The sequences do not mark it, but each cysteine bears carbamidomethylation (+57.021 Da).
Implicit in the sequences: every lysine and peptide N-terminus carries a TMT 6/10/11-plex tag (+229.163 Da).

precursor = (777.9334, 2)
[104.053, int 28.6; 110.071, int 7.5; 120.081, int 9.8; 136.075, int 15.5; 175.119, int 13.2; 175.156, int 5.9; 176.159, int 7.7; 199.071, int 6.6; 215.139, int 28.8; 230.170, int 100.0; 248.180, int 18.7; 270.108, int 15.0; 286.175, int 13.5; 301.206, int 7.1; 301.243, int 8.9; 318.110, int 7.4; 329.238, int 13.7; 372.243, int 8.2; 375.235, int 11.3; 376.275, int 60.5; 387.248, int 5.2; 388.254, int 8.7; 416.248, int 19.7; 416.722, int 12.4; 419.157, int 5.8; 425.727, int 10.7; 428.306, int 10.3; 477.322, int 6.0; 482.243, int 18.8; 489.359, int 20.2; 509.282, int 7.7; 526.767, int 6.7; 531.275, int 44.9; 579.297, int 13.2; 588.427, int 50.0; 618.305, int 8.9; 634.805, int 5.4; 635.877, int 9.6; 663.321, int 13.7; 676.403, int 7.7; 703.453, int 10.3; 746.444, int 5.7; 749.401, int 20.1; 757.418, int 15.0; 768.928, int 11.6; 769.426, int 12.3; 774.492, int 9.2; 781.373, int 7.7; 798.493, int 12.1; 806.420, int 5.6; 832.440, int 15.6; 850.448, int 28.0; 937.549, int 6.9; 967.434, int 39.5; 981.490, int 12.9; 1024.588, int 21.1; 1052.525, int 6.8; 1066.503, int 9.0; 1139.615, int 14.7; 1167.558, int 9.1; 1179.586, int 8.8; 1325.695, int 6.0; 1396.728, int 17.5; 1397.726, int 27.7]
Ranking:
- WDSYADVLK, confident, 99%
Formula: C67[13C]8H113N13[15N]2O20; Mass error: +1.7 ppm; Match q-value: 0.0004; Source protein: Probable cytosol aminopeptidase (pepA, A0ABX6NJZ2); Protein positions: 450-458; Taxon: Oceanidesulfovibrio marinus; Precursor neutral mass: 1553.852 Da; Cleavage: one end was not made by the enzyme; Residues the ladder does not order: none
Assigned peaks:
376.275 y1 +K
489.359 y2 +L
588.427 y3 +V
703.453 y4 +D
774.492 y5 +A
937.549 y6 +Y
1024.588 y7 +S
1139.615 y8 +D
416.248 b1 +W
531.275 b2 +D
618.305 b3 +S
781.373 b4 +Y
967.434 b6 +AD
1066.503 b7 +V
1179.586 b8 +L
388.254 a1
768.928 parent-H2O^2
136.075 immonium Y
230.170 tag ion
769.426 parent-H2O^2 M+1

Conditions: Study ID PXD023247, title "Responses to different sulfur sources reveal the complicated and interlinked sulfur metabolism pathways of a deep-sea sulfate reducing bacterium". The sample was sourced from Oceanidesulfovibrio marinus. The sample: run type: fraction series; strain: CS1; material: cells. Digestion: trypsin. Spectra were acquired by HCD fragmentation; the instrument was Q Exactive Plus.